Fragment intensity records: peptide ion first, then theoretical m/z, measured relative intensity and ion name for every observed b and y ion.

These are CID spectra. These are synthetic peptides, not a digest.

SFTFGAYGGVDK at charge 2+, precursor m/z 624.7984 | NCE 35
ion 235.108: 0.21 b2
ion 262.140: 0.08 y2
ion 336.155: 0.22 b3
ion 355.179: 0.01 y7^2
ion 361.208: 0.02 y3
ion 418.230: 0.09 y4
ion 457.224: 0.02 y9^2
ion 475.251: 0.36 y5
ion 483.224: 0.07 b4
ion 507.748: 0.50 y10^2
ion 540.245: 0.06 b5
ion 581.282: 0.05 y11^2
ion 611.282: 0.12 b6
ion 638.314: 0.46 y6
ion 709.352: 0.22 y7
ion 766.373: 1.00 y8
ion 774.346: 0.12 b7
ion 831.367: 0.05 b8
ion 888.389: 0.02 b9
ion 913.441: 0.64 y9
ion 987.457: 0.11 b10
ion 1014.489: 0.93 y10
ion 1102.484: 0.08 b11
ion 1161.557: 0.01 y11

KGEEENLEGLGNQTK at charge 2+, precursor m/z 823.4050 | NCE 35
ion 248.160: 0.04 y2
ion 315.166: 0.03 b3
ion 359.198: 0.06 y7^2
ion 376.219: 0.05 y3
ion 444.209: 0.05 b4
ion 465.214: 0.01 b8^2
ion 480.261: 0.01 y9^2
ion 490.262: 0.08 y4
ion 493.725: 0.01 b9^2
ion 537.283: 0.03 y10^2
ion 547.283: 0.49 y5
ion 550.267: 0.01 b10^2
ion 573.251: 0.12 b5
ion 578.778: 0.01 b11^2
ion 635.799: 0.02 b12^2
ion 660.367: 0.14 y6
ion 666.326: 0.01 y12^2
ion 687.294: 0.10 b6
ion 699.828: 0.11 b13^2
ion 717.389: 1.00 y7
ion 730.847: 0.02 y13^2
ion 750.352: 0.11 b14^2
ion 759.358: 0.09 y14^2
ion 800.378: 0.30 b7
ion 846.432: 0.47 y8
ion 929.421: 0.66 b8
ion 959.516: 0.29 y9
ion 986.443: 0.15 b9
ion 1073.559: 0.37 y10
ion 1099.527: 0.57 b10
ion 1156.548: 0.13 b11
ion 1202.601: 0.24 y11
ion 1270.591: 0.14 b12
ion 1331.644: 0.14 y12
ion 1398.650: 0.18 b13
ion 1460.686: 0.05 y13
ion 1499.697: 0.13 b14
ion 1517.708: 0.36 y14

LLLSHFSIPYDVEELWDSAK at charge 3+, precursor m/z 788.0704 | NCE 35
ion 227.175: 0.01 b2
ion 303.648: 0.01 y5^2
ion 305.182: 0.04 y3
ion 340.259: 0.01 b3
ion 356.213: 0.01 b6^2
ion 360.190: 0.01 y6^2
ion 420.209: 0.16 y4
ion 424.711: 0.01 y7^2
ion 427.292: 0.01 b4
ion 456.271: 0.02 b8^2
ion 489.232: 0.03 y8^2
ion 504.797: 0.03 b9^2
ion 538.767: 0.03 y9^2
ion 564.350: 0.01 b5
ion 586.329: 0.03 b10^2
ion 596.280: 0.02 y10^2
ion 606.288: 0.34 y5
ion 643.843: 0.11 b11^2
ion 677.812: 0.02 y11^2
ion 693.377: 0.11 b12^2
ion 711.419: 0.01 b6
ion 719.372: 0.13 y6
ion 726.338: 1.00 y12^2
ion 757.898: 0.08 b13^2
ion 782.880: 0.01 y13^2
ion 798.451: 0.05 b7
ion 822.419: 0.16 b14^2
ion 848.415: 0.22 y7
ion 878.961: 0.10 b15^2
ion 911.535: 0.56 b8
ion 968.460: 0.04 y16^2
ion 972.001: 0.08 b16^2
ion 977.457: 0.29 y8
ion 1008.588: 0.01 b9
ion 1011.976: 0.01 y17^2
ion 1029.515: 0.15 b17^2
ion 1068.518: 0.11 y18^2
ion 1073.031: 0.12 b18^2
ion 1076.526: 0.09 y9
ion 1108.549: 0.05 b19^2
ion 1125.060: 0.01 y19^2
ion 1171.651: 0.04 b10
ion 1191.553: 0.06 y10
ion 1286.678: 0.05 b11
ion 1354.616: 0.01 y11
ion 1385.746: 0.03 b12
ion 1451.669: 0.03 y12
ion 1514.789: 0.01 b13
ion 1643.832: 0.01 b14
ion 1651.785: 0.01 y14
ion 1756.916: 0.01 b15

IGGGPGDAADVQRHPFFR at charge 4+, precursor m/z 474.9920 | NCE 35
ion 161.597: 0.01 y2^2
ion 171.113: 0.04 b2
ion 175.119: 0.01 y1
ion 228.134: 0.01 b3
ion 235.127: 0.01 y5^3
ion 235.132: 0.01 y3^2
ion 283.658: 0.03 y4^2
ion 285.156: 0.01 b4
ion 287.161: 0.01 y6^3
ion 322.187: 0.01 y2
ion 352.187: 0.01 y5^2
ion 362.870: 0.01 y8^3
ion 382.208: 0.01 b5
ion 401.212: 0.01 y9^3
ion 424.891: 0.01 y10^3
ion 430.238: 0.01 y6^2
ion 439.230: 0.01 b6
ion 448.570: 0.06 y11^3
ion 469.256: 0.01 y3
ion 486.913: 0.01 y12^3
ion 505.920: 0.01 y13^3
ion 538.271: 0.27 y14^3
ion 543.801: 0.02 y8^2
ion 554.257: 0.01 b7
ion 557.278: 0.15 y15^3
ion 566.309: 0.01 y4
ion 576.285: 1.00 y16^3
ion 597.797: 0.01 b13^2
ion 601.315: 0.02 y9^2
ion 625.294: 0.01 b8
ion 636.833: 0.02 y10^2
ion 666.326: 0.02 b14^2
ion 672.352: 0.02 y11^2
ion 696.331: 0.01 b9
ion 703.367: 0.01 y5
ion 729.865: 0.02 y12^2
ion 758.376: 0.02 y13^2
ion 806.903: 0.01 y14^2
ion 811.358: 0.01 b10
ion 835.413: 0.01 y15^2
ion 892.435: 0.01 y17^2
ion 910.427: 0.01 b11
ion 987.527: 0.01 y7
ion 1038.485: 0.01 b12

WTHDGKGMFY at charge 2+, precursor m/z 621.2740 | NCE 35
ion 182.081: 0.02 y1
ion 288.134: 0.03 b2
ion 299.124: 0.01 b5^2
ion 323.157: 0.01 y5^2
ion 329.150: 0.11 y2
ion 351.668: 0.01 y6^2
ion 363.172: 0.02 b6^2
ion 409.181: 0.01 y7^2
ion 425.193: 0.05 b3
ion 457.203: 0.02 b8^2
ion 460.190: 0.01 y3
ion 477.711: 1.00 y8^2
ion 517.212: 0.04 y4
ion 528.234: 0.12 y9^2
ion 530.737: 0.50 b9^2
ion 540.220: 0.08 b4
ion 597.242: 0.02 b5
ion 645.307: 0.01 y5
ion 702.328: 0.11 y6
ion 725.337: 0.05 b6
ion 782.358: 0.01 b7
ion 817.355: 0.15 y7
ion 913.398: 0.12 b8
ion 954.414: 0.19 y8
ion 1055.462: 0.03 y9
ion 1060.467: 0.06 b9

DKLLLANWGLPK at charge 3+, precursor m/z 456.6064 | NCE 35
ion 147.113: 0.12 y1
ion 179.110: 0.04 b3^2
ion 179.128: 0.04 y3^2
ion 235.652: 0.08 b4^2
ion 244.129: 0.56 b2
ion 244.166: 0.56 y2
ion 292.194: 0.19 b5^2
ion 300.679: 0.16 y5^2
ion 327.713: 0.44 b6^2
ion 357.213: 0.66 b3
ion 357.250: 0.66 y3
ion 357.700: 0.66 y6^2
ion 384.734: 0.24 b7^2
ion 393.219: 0.29 y7^2
ion 414.271: 1.00 y4
ion 470.297: 0.40 b4
ion 477.774: 0.48 b8^2
ion 506.285: 0.23 b9^2
ion 506.303: 0.23 y9^2
ion 562.827: 0.72 b10^2
ion 562.845: 0.72 y10^2
ion 583.381: 0.55 b5
ion 600.350: 0.42 y5
ion 611.353: 0.15 b11^2
ion 626.892: 0.19 y11^2
ion 654.419: 0.28 b6
ion 714.393: 0.39 y6
ion 768.461: 0.24 b7
ion 785.430: 0.12 y7
ion 898.515: 0.01 y8
ion 954.541: 0.01 b8
ion 1011.562: 0.04 b9
ion 1011.599: 0.04 y9

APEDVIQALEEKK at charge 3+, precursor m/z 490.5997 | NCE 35
ion 147.113: 0.02 y1
ion 169.097: 0.10 b2
ion 202.629: 0.01 y3^2
ion 267.150: 0.01 y4^2
ion 275.208: 0.12 y2
ion 298.140: 0.03 b3
ion 323.692: 0.05 y5^2
ion 359.211: 0.07 y6^2
ion 404.250: 0.05 y3
ion 413.167: 0.11 b4
ion 423.240: 0.10 y7^2
ion 479.782: 0.14 y8^2
ion 512.235: 0.11 b5
ion 529.316: 0.12 y9^2
ion 533.293: 0.16 y4
ion 586.830: 0.28 y10^2
ion 625.319: 0.11 b6
ion 646.377: 0.07 y5
ion 651.351: 0.97 y11^2
ion 662.343: 0.02 b12^2
ion 699.877: 1.00 y12^2
ion 717.414: 0.14 y6
ion 753.378: 0.07 b7
ion 824.415: 0.10 b8
ion 845.473: 0.04 y7
ion 937.499: 0.03 b9
ion 958.557: 0.01 y8
ion 1057.625: 0.01 y9
ion 1066.542: 0.03 b10
ion 1195.584: 0.01 b11

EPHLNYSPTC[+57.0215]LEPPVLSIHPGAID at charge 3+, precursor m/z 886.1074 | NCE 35
ion 318.166: 0.01 y3
ion 364.162: 0.01 b3
ion 375.187: 0.01 y4
ion 405.211: 0.01 y8^2
ion 421.196: 0.01 b7^2
ion 472.240: 0.04 y5
ion 477.246: 0.01 b4
ion 511.287: 0.01 y10^2
ion 520.246: 0.01 b9^2
ion 559.814: 0.02 y11^2
ion 591.289: 0.01 b5
ion 600.261: 0.01 b10^2
ion 608.340: 1.00 y12^2
ion 609.299: 0.13 y6
ion 656.803: 0.04 b11^2
ion 672.862: 0.01 y13^2
ion 721.324: 0.32 b12^2
ion 722.383: 0.06 y7
ion 754.352: 0.01 b6
ion 769.851: 0.03 b13^2
ion 809.415: 0.07 y8
ion 809.419: 0.07 y15^2
ion 818.377: 0.01 b14^2
ion 841.384: 0.02 b7
ion 859.943: 0.01 y16^2
ion 867.911: 0.04 b15^2
ion 908.469: 0.01 y17^2
ion 922.499: 0.03 y9
ion 924.453: 0.07 b16^2
ion 967.969: 0.01 b17^2
ion 1021.568: 0.01 y10
ion 1024.511: 0.02 b18^2
ion 1039.484: 0.01 b9
ion 1090.538: 0.01 y20^2
ion 1093.041: 0.01 b19^2
ion 1118.620: 0.05 y11
ion 1170.078: 0.01 b21^2
ion 1199.515: 0.01 b10
ion 1215.610: 0.32 y22^2
ion 1215.673: 0.32 y12
ion 1312.599: 0.02 b11
ion 1344.716: 0.02 y13
ion 1441.642: 0.27 b12
ion 1457.800: 0.01 y14
ion 1617.830: 0.01 y15
ion 1734.816: 0.01 b15

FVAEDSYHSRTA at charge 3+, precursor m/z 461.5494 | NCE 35
ion 174.106: 0.01 y3^2
ion 191.103: 0.02 y2
ion 247.144: 0.13 b2
ion 286.151: 0.01 y5^2
ion 318.181: 0.01 b3
ion 347.204: 0.01 y3
ion 367.683: 0.03 y6^2
ion 411.199: 0.01 y7^2
ion 434.236: 0.01 y4
ion 447.224: 0.01 b4
ion 468.712: 0.01 y8^2
ion 475.206: 0.01 b8^2
ion 533.233: 0.04 y9^2
ion 562.251: 0.01 b5
ion 568.752: 1.00 y10^2
ion 571.295: 0.01 y5
ion 618.286: 0.08 y11^2
ion 647.297: 0.01 b11^2
ion 649.283: 0.01 b6
ion 734.358: 0.01 y6
ion 812.346: 0.01 b7
ion 821.390: 0.01 y7
ion 936.417: 0.01 y8

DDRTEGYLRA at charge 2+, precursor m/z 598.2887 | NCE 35
ion 231.061: 0.01 b2
ion 246.156: 0.01 y2
ion 290.166: 0.01 y5^2
ion 309.130: 0.01 b5^2
ion 359.240: 0.01 y3
ion 387.162: 0.02 b3
ion 405.211: 0.01 y7^2
ion 419.172: 0.01 b7^2
ion 475.714: 0.01 b8^2
ion 483.262: 0.47 y8^2
ion 488.210: 0.01 b4
ion 522.303: 0.01 y4
ion 540.775: 1.00 y9^2
ion 553.765: 0.09 b9^2
ion 579.325: 0.10 y5
ion 617.253: 0.05 b5
ion 674.274: 0.01 b6
ion 708.367: 0.03 y6
ion 809.415: 0.07 y7
ion 837.337: 0.03 b7
ion 950.421: 0.03 b8
ion 965.516: 0.01 y8
ion 1106.522: 0.01 b9

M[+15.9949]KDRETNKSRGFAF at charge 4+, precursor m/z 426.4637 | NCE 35
ion 166.086: 0.09 y1
ion 183.093: 0.01 b4^3
ion 196.086: 0.01 b3^2
ion 226.108: 0.01 b5^3
ion 237.123: 0.01 y2
ion 259.790: 0.01 b6^3
ion 271.485: 0.01 y7^3
ion 274.136: 0.01 b4^2
ion 276.138: 0.01 b2
ion 299.161: 0.01 y5^2
ion 309.500: 0.01 y8^3
ion 338.658: 0.01 b5^2
ion 340.503: 0.01 b8^3
ion 342.677: 0.01 y6^2
ion 369.513: 0.01 b9^3
ion 384.192: 0.01 y3
ion 386.196: 0.01 y10^3
ion 389.182: 0.01 b6^2
ion 391.165: 0.01 b3
ion 406.724: 0.04 y7^2
ion 421.547: 0.01 b10^3
ion 438.230: 0.02 y11^3
ion 440.554: 0.01 b11^3
ion 441.213: 0.01 y4
ion 446.203: 0.01 b7^2
ion 463.746: 0.03 y8^2
ion 476.572: 0.02 y12^3
ion 489.577: 0.07 b12^3
ion 510.251: 0.01 b8^2
ion 513.256: 1.00 b13^3
ion 519.271: 0.06 y13^3
ion 547.266: 0.01 b4
ion 553.767: 0.01 b9^2
ion 578.791: 0.01 y10^2
ion 597.314: 0.01 y5
ion 631.817: 0.01 b10^2
ion 656.841: 0.01 y11^2
ion 660.328: 0.01 b11^2
ion 676.308: 0.01 b5
ion 684.346: 0.01 y6
ion 714.355: 0.01 y12^2
ion 733.862: 0.01 b12^2
ion 777.356: 0.01 b6
ion 778.402: 0.01 y13^2
ion 812.441: 0.01 y7
ion 891.399: 0.01 b7

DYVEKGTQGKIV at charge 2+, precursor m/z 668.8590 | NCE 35
ion 231.170: 0.05 y2
ion 279.098: 0.30 b2
ion 359.265: 0.02 y3
ion 378.166: 0.14 b3
ion 397.190: 0.01 b7^2
ion 416.287: 0.08 y4
ion 461.219: 0.01 b8^2
ion 480.280: 0.04 y9^2
ion 507.209: 0.11 b4
ion 529.814: 0.16 y10^2
ion 544.345: 0.09 y5
ion 553.777: 0.08 b10^2
ion 610.320: 1.00 b11^2
ion 611.346: 0.29 y11^2
ion 635.304: 0.14 b5
ion 645.393: 0.06 y6
ion 692.325: 0.03 b6
ion 702.414: 0.16 y7
ion 793.373: 0.07 b7
ion 830.509: 0.20 y8
ion 921.431: 0.14 b8
ion 959.552: 0.19 y9
ion 978.453: 0.08 b9
ion 1058.620: 0.07 y10
ion 1106.548: 0.31 b10
ion 1219.632: 0.01 b11
ion 1221.684: 0.01 y11

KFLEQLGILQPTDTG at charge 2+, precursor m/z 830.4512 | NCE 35
ion 276.171: 0.01 b2
ion 292.114: 0.01 y3
ion 389.255: 0.01 b3
ion 393.162: 0.01 y4
ion 465.276: 0.01 b8^2
ion 490.214: 0.58 y5
ion 518.297: 0.02 b4
ion 585.848: 0.01 b10^2
ion 618.273: 0.18 y6
ion 646.356: 0.02 b5
ion 684.898: 0.02 b12^2
ion 731.357: 0.16 y7
ion 742.411: 0.10 b13^2
ion 759.440: 0.14 b6
ion 792.935: 0.21 b14^2
ion 816.461: 0.02 b7
ion 844.441: 0.02 y8
ion 901.463: 0.10 y9
ion 929.545: 0.32 b8
ion 1014.547: 0.04 y10
ion 1042.630: 0.38 b9
ion 1142.605: 0.03 y11
ion 1170.688: 1.00 b10
ion 1267.741: 0.01 b11
ion 1271.648: 0.02 y12
ion 1368.789: 0.02 b12
ion 1384.732: 0.01 y13
ion 1483.816: 0.01 b13
ion 1531.800: 0.01 y14

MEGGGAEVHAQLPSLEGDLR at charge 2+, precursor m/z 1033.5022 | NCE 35
ion 288.203: 0.03 y2
ion 318.112: 0.01 b3
ion 375.133: 0.01 b4
ion 403.230: 0.01 y3
ion 432.155: 0.01 b5
ion 460.251: 0.05 y4
ion 470.203: 0.01 b10^2
ion 503.192: 0.01 b6
ion 534.232: 0.01 b11^2
ion 564.306: 0.01 y10^2
ion 589.294: 0.04 y5
ion 632.234: 0.04 b7
ion 639.301: 0.01 b13^2
ion 668.354: 0.04 y12^2
ion 702.378: 0.02 y6
ion 717.889: 0.02 y13^2
ion 731.303: 0.05 b8
ion 739.359: 0.01 b15^2
ion 782.410: 0.02 y14^2
ion 789.410: 0.05 y7
ion 817.928: 0.02 y15^2
ion 832.391: 0.01 b17^2
ion 846.439: 0.03 y16^2
ion 868.362: 0.25 b9
ion 874.950: 0.04 y17^2
ion 886.463: 1.00 y8
ion 889.904: 0.01 b18^2
ion 903.461: 0.37 y18^2
ion 939.399: 0.26 b10
ion 946.446: 0.01 b19^2
ion 999.547: 0.34 y9
ion 1067.458: 0.26 b11
ion 1127.605: 0.24 y10
ion 1180.542: 0.68 b12
ion 1198.643: 0.46 y11
ion 1277.594: 0.02 b13
ion 1335.702: 0.54 y12
ion 1364.626: 0.01 b14
ion 1434.770: 0.18 y13
ion 1477.710: 0.04 b15
ion 1563.812: 0.03 y14
ion 1606.753: 0.09 b16
ion 1634.850: 0.01 y15
ion 1663.774: 0.01 b17
ion 1691.871: 0.01 y16
ion 1748.893: 0.01 y17
ion 1778.801: 0.23 b18
ion 1805.914: 0.01 y18
ion 1891.885: 0.02 b19
ion 1934.957: 0.01 y19